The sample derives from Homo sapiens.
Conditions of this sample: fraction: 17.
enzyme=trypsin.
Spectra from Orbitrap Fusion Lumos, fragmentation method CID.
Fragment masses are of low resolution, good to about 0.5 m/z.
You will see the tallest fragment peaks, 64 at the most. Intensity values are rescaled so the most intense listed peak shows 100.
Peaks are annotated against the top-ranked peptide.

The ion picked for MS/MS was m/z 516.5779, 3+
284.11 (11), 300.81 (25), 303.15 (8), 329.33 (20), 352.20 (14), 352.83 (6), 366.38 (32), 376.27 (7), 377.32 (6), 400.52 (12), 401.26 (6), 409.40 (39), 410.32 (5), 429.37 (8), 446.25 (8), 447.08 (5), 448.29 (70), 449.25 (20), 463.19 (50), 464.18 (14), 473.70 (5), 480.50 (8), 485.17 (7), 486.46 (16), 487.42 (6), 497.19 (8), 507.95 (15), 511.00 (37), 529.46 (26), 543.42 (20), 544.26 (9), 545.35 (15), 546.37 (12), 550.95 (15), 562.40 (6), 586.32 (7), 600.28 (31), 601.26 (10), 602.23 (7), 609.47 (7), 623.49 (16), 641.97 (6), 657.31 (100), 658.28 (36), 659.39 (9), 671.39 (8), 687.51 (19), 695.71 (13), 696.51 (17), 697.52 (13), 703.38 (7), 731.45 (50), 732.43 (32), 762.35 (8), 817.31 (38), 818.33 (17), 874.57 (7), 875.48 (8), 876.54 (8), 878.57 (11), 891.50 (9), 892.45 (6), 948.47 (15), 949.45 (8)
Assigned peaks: 303.15 = y2 +QR, 463.19 = y3 +C[+57.0215], 600.28 = y4 +H, 300.81 = y4++, 657.31 = y5 +G, 329.33 = y5++, 817.31 = y6 +C[+57.0215], 409.40 = y6++, 550.95 = y8++ +PW, 586.32 = y9++ +A, 448.29 = b2 +[+229.1629]-FA, 545.35 = b3 +P, 731.45 = b4 +W, 366.38 = b4++, 891.50 = b5 +C[+57.0215], 948.47 = b6 +G, 543.42 = b7++ +H, 623.49 = b8++ +C[+57.0215], 687.51 = b9++ +Q, 703.38 = a4, 449.25 = b2 iso1, 464.18 = y3 iso1, 601.26 = y4 iso1, 658.28 = y5 iso1, 818.33 = y6 iso1, 892.45 = b5 iso1, 949.45 = b6 iso1
Sequence: [+229.1629]-FAPWC[+57.0215]GHC[+57.0215]QR
Probability correct: 99%
Mods: a TMT 6/10/11-plex tag on the N-terminus, carbamidomethylation on C5 and carbamidomethylation on C8
Molecular formula: C65[13C]4H99N20[15N]O16S2
Calculated mass: 1546.7125 Da
Intensity explained: 64%
Cleavages seen: 9 of 9
Protein: Thioredoxin domain-containing protein 5 (TXNDC5, Q8NBS9)
Location: 85-94
Protein's organism: Homo sapiens
Order not fixed by the main ion series: none